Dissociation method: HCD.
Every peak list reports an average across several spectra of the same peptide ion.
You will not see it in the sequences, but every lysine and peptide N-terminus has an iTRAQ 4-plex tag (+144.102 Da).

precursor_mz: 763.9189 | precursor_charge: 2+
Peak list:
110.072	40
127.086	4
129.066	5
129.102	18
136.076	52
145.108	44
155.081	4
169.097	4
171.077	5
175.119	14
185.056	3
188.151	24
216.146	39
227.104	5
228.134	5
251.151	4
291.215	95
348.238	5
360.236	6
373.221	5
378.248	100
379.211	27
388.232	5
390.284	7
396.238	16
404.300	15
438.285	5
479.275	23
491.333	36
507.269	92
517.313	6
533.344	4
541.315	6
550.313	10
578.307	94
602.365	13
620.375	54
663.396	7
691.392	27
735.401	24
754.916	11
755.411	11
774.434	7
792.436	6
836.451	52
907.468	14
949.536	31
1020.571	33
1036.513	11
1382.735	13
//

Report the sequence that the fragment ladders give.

Converting the precursor at m/z 763.9189 (2+) to neutral mass gives 1525.823 Da.

y ladder, starting at 19.018 for water plus a proton, read from the C-terminus:
y1 291.215: +272.197 = K(+144.10)
y2 378.248: +87.033 = S
y3 491.333: +113.085 = L/I
y4 620.375: +129.042 = E
y5 735.401: +115.026 = D
y6 836.451: +101.050 = T
y7 949.536: +113.085 = L/I
y8 1020.571: +71.035 = A
Delta (MH+ - last y): 506.26 = a gap, left open

b series, reading in from the N-terminus, initial value a proton (1.007):
b1 216.146: +215.139 = A with the terminal +144.10
b2 379.211: +163.065 = Y
b3 507.269: +128.058 = Q
b4 578.307: +71.038 = A
b5 691.392: +113.085 = L/I
b6 792.436: +101.044 = T
b7 907.468: +115.032 = D
b8 1036.513: +129.045 = E
Taking water and the last b ion from MH+ leaves 472.31 = a gap, left open

matched_peptide = AYQALTDEISK; calculated_mass = 1525.823 Da. Caveat: nothing in these steps tells L from I.

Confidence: very high
Identified fragments:
m/z 136.076: imm Y
m/z 145.108: intact tag
m/z 188.151: a1
m/z 216.146: b1
m/z 291.215: y1
m/z 360.236: y2-H2O
m/z 378.248: y2
m/z 379.211: b2
m/z 479.275: a3
m/z 491.333: y3
m/z 507.269: b3
m/z 550.313: a4
m/z 578.307: b4
m/z 602.365: y4-H2O
m/z 620.375: y4
m/z 663.396: a5
m/z 691.392: b5
m/z 735.401: y5
m/z 754.916: parent-H2O 2+
m/z 755.411: parent-NH3 2+
m/z 774.434: b6-H2O
m/z 792.436: b6
m/z 836.451: y6
m/z 907.468: b7
m/z 949.536: y7
m/z 1020.571: y8
m/z 1036.513: b8